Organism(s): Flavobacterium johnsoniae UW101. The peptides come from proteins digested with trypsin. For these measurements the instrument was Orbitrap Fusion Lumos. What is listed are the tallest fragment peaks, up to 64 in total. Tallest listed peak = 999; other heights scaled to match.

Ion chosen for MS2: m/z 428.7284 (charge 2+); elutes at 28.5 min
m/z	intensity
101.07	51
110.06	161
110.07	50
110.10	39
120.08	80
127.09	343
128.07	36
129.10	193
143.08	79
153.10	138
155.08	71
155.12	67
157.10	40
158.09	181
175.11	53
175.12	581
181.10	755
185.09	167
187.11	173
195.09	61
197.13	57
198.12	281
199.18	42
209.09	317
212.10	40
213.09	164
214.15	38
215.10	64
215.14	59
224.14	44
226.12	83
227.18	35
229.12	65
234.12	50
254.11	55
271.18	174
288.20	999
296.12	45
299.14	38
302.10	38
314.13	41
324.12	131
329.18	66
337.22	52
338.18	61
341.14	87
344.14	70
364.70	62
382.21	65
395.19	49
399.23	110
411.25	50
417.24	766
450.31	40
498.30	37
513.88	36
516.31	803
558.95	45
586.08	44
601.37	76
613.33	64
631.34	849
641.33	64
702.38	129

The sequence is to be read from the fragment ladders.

The precursor sits at m/z 428.7284 with charge 2+, so the neutral mass is 855.442 Da.

y ions read from the C-terminal end; the starting point is water plus a proton (19.018):
y1 175.12: +156.10 = R
y2 288.20: +113.08 = L/I
y3 417.24: +129.04 = E
y4 516.31: +99.07 = V
y5 631.34: +115.03 = D
y6 702.38: +71.04 = A
Delta mass, final y ion to intact peptide (MH+): 154.07 = a gap that may be G + P (this step gives no order)

b series from the N-terminal end, starting value H+ (1.007):
b ion 155.08: +154.07 = a gap that may be G + P (this step gives no order)
b ion 226.12: +71.04 = A
b ion 341.14: +115.02 = D

What the steps support is {154.07}ADVELR; they leave the rest open. Mass does not tell L from I, so L stands for either.

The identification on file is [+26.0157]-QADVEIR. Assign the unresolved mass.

- [+26.0157]-Q: calculated 154.074, observed 154.07
The peptide's calculated mass is 855.445 Da.

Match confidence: 90%
Assignments:
101.07: imm(Q)
127.09: a1
155.08: b1
158.09: y1-17
175.12: y1
187.11: internal DV-28
198.12: a2
209.09: b2-17
215.10: internal DV
226.12: b2
229.12: internal VE
271.18: y2-17
288.20: y2
324.12: b3-17
341.14: b3
344.14: internal DVE
399.23: y3-18
417.24: y3
498.30: y4-18
516.31: y4
613.33: y5-18
631.34: y5
702.38: y6